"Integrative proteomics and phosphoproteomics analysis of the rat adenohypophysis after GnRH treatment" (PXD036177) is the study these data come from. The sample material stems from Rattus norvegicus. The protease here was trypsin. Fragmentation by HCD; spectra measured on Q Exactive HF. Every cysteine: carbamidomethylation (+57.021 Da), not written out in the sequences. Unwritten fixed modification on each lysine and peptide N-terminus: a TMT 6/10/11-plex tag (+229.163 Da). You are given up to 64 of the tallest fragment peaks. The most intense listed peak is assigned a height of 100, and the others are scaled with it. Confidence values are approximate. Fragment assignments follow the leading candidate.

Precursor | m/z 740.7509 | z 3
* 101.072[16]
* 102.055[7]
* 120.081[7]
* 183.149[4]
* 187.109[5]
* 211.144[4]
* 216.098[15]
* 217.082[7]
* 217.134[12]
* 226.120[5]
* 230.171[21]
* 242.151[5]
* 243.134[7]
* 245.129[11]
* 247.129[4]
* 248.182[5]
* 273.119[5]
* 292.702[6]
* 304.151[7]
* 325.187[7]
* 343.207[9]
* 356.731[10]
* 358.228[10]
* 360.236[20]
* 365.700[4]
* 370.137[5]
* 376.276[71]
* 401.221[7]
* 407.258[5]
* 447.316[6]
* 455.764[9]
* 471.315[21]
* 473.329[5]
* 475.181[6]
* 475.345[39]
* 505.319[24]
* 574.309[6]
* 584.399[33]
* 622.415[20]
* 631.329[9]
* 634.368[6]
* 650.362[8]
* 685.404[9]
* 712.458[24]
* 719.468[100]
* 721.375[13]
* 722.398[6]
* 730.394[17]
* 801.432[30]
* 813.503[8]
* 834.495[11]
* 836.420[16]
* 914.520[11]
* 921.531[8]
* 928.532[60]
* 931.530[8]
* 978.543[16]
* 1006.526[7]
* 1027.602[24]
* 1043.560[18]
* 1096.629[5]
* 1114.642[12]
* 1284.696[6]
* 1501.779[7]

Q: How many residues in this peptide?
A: The peptide has 16 residues.

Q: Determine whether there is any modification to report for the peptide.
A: Negative.

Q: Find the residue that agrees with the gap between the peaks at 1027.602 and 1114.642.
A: Measured gap 87.040 versus residue mass 87.032: a match to serine (S).

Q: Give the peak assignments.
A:
y1 +K: 376.276
y2 +V: 475.345
y3 +F: 622.415
y4 +P: 719.468
y4++: 360.236
y5 +D: 834.495
y6 +S: 921.531
y7 +G: 978.543
b1 +Q: 358.228
b2 +L: 471.315
b3 +L: 584.399
b4 +Q: 712.458
b5 +T: 813.503
b6 +D: 928.532
b7 +V: 1027.602
b8 +S: 1114.642
b12: 1501.779
b8-H2O: 1096.629
int(VS): 187.109
int(SQ): 216.098
int(TD): 217.082
int(PF-CO): 217.134
int(LQ): 242.151
int(PF): 245.129
int(SQG): 273.119
immonium Q: 101.072
immonium F: 120.081
intact tag: 230.171

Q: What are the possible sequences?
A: QLLQTDVSQGSDPFVK (confidence 0.99)
Probably co-isolated: TQDGVALEIQPLNSQEGLDSEEK [z=4] - y2 505.319, b3 574.309, b4 631.329, b5 730.394, b6 801.432, y5 836.420, b7 914.520, y7 1006.526, b8 1043.560, b10 1284.696